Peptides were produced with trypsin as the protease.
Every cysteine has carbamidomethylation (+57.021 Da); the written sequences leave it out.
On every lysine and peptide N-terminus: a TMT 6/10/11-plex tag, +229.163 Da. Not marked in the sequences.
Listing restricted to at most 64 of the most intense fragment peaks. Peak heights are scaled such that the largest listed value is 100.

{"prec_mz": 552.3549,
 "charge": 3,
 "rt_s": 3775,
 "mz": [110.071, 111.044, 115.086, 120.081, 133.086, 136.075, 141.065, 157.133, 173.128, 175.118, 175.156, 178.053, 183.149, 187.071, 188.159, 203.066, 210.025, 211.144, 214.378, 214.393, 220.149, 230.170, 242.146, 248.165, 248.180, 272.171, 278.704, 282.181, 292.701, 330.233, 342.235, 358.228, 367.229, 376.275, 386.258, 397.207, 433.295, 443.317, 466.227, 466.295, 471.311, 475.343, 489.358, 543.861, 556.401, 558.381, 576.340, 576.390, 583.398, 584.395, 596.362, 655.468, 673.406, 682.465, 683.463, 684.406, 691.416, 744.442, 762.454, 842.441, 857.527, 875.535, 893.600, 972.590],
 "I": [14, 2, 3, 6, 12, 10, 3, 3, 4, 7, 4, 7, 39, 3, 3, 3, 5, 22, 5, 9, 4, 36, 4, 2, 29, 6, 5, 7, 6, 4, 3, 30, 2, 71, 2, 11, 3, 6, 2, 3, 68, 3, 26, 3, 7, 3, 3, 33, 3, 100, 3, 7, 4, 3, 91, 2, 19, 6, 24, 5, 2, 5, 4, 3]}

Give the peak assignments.
183.149 → PL-CO internal
187.071 → AD internal
203.066 → DS internal
211.144 → PL internal
230.170 → cleaved tag
282.181 → PLA internal
330.233 → a1
358.228 → b1
376.275 → y1
397.207 → PLAD internal
443.317 → a2
471.311 → b2
489.358 → y2
556.401 → a3
558.381 → y3-H2O
576.390 → y3
584.395 → b3
655.468 → a4
673.406 → y4-H2O
683.463 → b4
691.416 → y4
744.442 → y5-H2O
762.454 → y5
857.527 → y6-H2O
875.535 → y6
893.600 → b6
972.590 → y7

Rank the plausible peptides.
1) QLIVPLADSLK (0.90)